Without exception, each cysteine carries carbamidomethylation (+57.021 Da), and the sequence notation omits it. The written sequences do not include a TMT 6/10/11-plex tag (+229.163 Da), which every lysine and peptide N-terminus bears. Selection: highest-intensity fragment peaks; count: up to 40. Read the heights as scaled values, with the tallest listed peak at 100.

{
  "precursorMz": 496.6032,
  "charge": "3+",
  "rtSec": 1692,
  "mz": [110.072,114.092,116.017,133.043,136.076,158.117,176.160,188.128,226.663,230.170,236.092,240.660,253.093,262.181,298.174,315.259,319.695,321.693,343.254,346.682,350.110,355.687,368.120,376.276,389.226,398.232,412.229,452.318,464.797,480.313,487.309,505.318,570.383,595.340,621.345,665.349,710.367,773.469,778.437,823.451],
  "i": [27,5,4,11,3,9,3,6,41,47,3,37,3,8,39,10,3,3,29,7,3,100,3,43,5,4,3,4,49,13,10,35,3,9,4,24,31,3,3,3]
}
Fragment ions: imm. H (110.072), imm. C(cam) (133.043), intact tag (230.170), b2^2 (240.660), HD internal (253.093), b3^2 (298.174), a1 (315.259), b1 (343.254), b4-H2O^2 (346.682), b4^2 (355.687), HDD internal (368.120), y1 (376.276), b5^2 (412.229), a2 (452.318), b2 (480.313), y2-H2O (487.309), y2 (505.318), b3 (595.340), y3 (665.349), b4 (710.367), y4 (778.437), b5 (823.451)
Match: LHDDLCEK
Match confidence: confident, 99%
Calculated mass: 1486.7856 Da; Precursor mass error: +1.5 ppm; Intensity explained: 75%; Backbone bonds with an ion: 7 of 7; Protein: Leucine-rich repeat-containing protein 47 (Lrrc47, Q505F5); Protein positions: 361-368; Neutral mass: 1486.788 Da

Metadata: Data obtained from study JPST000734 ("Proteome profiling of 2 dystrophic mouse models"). Species sampled: Mus musculus. Recorded for this sample: strain: C57BL/6 background; material: tibialis anterior muscle; health: mixed: healthy and Duchenne muscular dystrophy models; multiplexed genotypes: wild type, mdx, mdx52 (3 mice each); fraction: IEF fraction 55. Protease: trypsin. These are HCD spectra acquired on Q Exactive.